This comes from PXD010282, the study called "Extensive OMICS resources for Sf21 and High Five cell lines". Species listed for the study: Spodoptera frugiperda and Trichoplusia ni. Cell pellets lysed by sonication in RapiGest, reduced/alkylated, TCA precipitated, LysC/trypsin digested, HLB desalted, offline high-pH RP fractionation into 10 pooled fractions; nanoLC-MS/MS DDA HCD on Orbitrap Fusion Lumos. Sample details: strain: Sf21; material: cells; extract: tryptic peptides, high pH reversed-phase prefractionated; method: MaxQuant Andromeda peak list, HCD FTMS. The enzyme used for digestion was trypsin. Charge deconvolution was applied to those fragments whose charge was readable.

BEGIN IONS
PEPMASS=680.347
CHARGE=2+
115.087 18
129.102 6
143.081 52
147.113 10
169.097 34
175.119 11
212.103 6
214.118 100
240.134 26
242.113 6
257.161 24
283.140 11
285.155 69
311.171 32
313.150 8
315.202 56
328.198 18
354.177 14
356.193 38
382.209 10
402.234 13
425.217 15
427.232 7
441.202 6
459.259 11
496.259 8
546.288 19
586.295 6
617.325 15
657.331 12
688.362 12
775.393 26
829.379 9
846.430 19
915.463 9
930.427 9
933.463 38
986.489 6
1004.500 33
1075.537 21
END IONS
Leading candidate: AAAAAASASAASGSPAK
Confidence in the match: firm, 99%
Formula: C55H94N18O22
Calculated mass: 1358.6790 Da
Share of listed intensity explained: 78%
Source protein: Late histone H1-like (LOC118278895, A0A9R0DHV2)
Protein positions: 159-175
Organism: Spodoptera frugiperda
Residues the ladder does not order: P15-A16
Fragment ions: {"115.087": "a2", "129.102": "y1-H2O", "143.081": "b2", "147.113": "y1", "169.097": "int(PA)", "214.118": "b3", "242.113": "int(GSP)", "257.161": "a4", "285.155": "b4", "313.150": "int(GSPA)", "315.202": "y3", "328.198": "a5", "356.193": "b5", "402.234": "y4", "427.232": "b6", "459.259": "y5", "546.288": "y6", "617.325": "y7", "688.362": "y8", "775.393": "y9", "846.430": "y10", "933.463": "y11", "986.489": "y12-H2O", "1004.500": "y12", "1075.537": "y13"}